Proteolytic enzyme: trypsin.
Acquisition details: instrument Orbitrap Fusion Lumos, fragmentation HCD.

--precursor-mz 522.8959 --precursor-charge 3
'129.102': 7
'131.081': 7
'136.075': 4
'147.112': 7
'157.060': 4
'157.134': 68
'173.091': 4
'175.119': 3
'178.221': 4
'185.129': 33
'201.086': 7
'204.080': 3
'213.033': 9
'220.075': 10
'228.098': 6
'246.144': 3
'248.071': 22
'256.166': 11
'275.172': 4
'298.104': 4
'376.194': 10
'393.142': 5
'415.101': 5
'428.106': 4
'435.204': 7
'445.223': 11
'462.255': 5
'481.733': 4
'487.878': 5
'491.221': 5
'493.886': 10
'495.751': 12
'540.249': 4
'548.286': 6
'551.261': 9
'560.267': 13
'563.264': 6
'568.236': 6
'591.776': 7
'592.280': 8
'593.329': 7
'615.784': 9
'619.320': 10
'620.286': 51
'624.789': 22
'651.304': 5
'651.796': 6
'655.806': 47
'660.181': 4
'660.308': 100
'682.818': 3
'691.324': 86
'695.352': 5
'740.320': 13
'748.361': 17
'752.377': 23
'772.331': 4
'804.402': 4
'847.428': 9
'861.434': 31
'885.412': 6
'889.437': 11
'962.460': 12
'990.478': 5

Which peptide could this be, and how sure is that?
SC[+57.0215]AEETHGFIC[+57.0215]QK
P(correct): 0.99

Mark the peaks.
129.102: y1-H2O+, 147.112: y1+, 220.075: a2+, 248.071: b2+, 275.172: y2+, 435.204: y3+, 445.223: y7++, 493.886: y12+++, 495.751: y8++, 548.286: y4+, 551.261: y9-H2O++, 560.267: y9++, 615.784: y10-H2O++, 624.789: y10++, 651.304: y11-H2O++, 651.796: y11-NH3++, 660.308: y11++, 695.352: y5+, 740.320: y12++, 752.377: y6+, 889.437: y7+, 990.478: y8+